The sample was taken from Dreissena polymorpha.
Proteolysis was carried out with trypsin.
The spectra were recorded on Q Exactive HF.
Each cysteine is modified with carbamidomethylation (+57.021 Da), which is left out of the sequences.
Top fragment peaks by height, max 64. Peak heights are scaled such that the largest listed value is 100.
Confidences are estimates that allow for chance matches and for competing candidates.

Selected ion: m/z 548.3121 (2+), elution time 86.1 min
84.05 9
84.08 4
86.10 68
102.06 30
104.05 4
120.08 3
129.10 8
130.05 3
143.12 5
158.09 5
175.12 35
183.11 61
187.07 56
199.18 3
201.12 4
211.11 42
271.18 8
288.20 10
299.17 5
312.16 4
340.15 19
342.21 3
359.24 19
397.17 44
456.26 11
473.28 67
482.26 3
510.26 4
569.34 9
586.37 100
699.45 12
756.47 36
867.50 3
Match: [Gln->pyro-Glu]-QVEGLLNALR (99%)
Formula: C48H82N14O15; Theoretical neutral mass: 1094.6084 Da; Precursor mass error: +1.1 ppm; Organism: Dreissena polymorpha; Measured neutral mass: 1094.610 Da; Residues whose order the peaks leave open: Q1-V2
Explained peaks: a1 84.05 | imm. L/I 86.10 | imm. E 102.06 | y1-NH3 158.09 | y1 175.12 | a2 183.11 | int EG 187.07 | b2 211.11 | y2-NH3 271.18 | y2 288.20 | int LNA 299.17 | a3 312.16 | b3 340.15 | y3-NH3 342.21 | y3 359.24 | b4 397.17 | y4-NH3 456.26 | y4 473.28 | a5 482.26 | b5 510.26 | y5-NH3 569.34 | y5 586.37 | y6 699.45 | y7 756.47 | y8-H2O 867.50